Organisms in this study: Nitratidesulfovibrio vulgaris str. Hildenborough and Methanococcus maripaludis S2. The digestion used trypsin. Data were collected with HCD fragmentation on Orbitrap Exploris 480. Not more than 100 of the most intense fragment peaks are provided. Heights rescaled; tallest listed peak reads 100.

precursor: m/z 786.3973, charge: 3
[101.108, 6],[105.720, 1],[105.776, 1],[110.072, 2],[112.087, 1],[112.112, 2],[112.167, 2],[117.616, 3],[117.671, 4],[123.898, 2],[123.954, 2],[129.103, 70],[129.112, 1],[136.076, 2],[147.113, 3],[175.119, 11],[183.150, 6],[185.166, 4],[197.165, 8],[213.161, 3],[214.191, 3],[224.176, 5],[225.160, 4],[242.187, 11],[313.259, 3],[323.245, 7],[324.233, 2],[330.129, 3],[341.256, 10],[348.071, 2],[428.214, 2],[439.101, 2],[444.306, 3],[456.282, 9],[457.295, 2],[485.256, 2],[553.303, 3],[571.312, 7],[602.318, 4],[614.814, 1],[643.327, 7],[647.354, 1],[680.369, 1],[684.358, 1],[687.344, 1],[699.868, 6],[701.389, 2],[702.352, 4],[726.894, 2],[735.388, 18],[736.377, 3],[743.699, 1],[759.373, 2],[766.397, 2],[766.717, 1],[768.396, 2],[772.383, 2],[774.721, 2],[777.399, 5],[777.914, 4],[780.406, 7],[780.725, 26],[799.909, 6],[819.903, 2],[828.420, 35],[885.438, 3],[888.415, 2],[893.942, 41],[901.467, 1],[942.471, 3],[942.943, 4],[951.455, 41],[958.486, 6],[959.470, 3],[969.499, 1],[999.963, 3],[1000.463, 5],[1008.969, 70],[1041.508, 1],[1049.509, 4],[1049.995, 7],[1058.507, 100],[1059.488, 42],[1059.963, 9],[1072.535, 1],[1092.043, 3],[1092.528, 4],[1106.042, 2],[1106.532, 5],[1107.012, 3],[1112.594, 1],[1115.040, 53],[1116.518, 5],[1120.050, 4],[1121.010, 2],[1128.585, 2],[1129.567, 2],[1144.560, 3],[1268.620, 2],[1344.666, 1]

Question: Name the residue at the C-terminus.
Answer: Arginine (R).

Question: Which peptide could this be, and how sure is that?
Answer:
1. KLVDDMGEALGTSAHMQELRR (very high)

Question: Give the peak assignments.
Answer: 101.108 -> a1 | 110.072 -> immonium H | 112.087 -> immonium R-NH3 | 175.119 -> y1 | 185.166 -> internal LV-CO | 213.161 -> internal LV | 214.191 -> a2 | 224.176 -> b2-H2O | 225.160 -> b2-NH3 | 242.187 -> b2 | 313.259 -> a3 | 323.245 -> b3-H2O | 324.233 -> b3-NH3 | 330.129 -> internal VDD | 341.256 -> b3 | 444.306 -> y3 | 456.282 -> b4 | 485.256 -> y7 2+ | 553.303 -> b5-H2O | 571.312 -> b5 | 614.814 -> y10 2+ | 643.327 -> y11 2+ | 699.868 -> y12 2+ | 702.352 -> b6 | 735.388 -> y13 2+ | 743.699 -> y20 3+ | 759.373 -> b7 | 780.725 -> p-NH3 3+ | 799.909 -> y14 2+ | 819.903 -> y15-NH3 2+ | 828.420 -> y15 2+ | 888.415 -> b8 | 893.942 -> y16 2+ | 942.943 -> y17-NH3 2+ | 951.455 -> y17 2+ | 969.499 -> y7 | 999.963 -> y18-H2O 2+ | 1000.463 -> y18-NH3 2+ | 1008.969 -> y18 2+ | 1049.995 -> y19-NH3 2+ | 1058.507 -> y19 2+ | 1072.535 -> b10 | 1092.043 -> b20 2+ | 1106.042 -> y20-H2O 2+ | 1106.532 -> y20-NH3 2+ | 1115.040 -> y20 2+ | 1129.567 -> b11 | 1268.620 -> y11-NH3
Probable second peptide in the scan: AVDAAWGAEVPSAAEK (2+), giving 147.113 -> y1 | 428.214 -> b5 | 602.318 -> y6 | 701.389 -> y7 | 901.467 -> y9 | 958.486 -> y10 | 1144.560 -> y11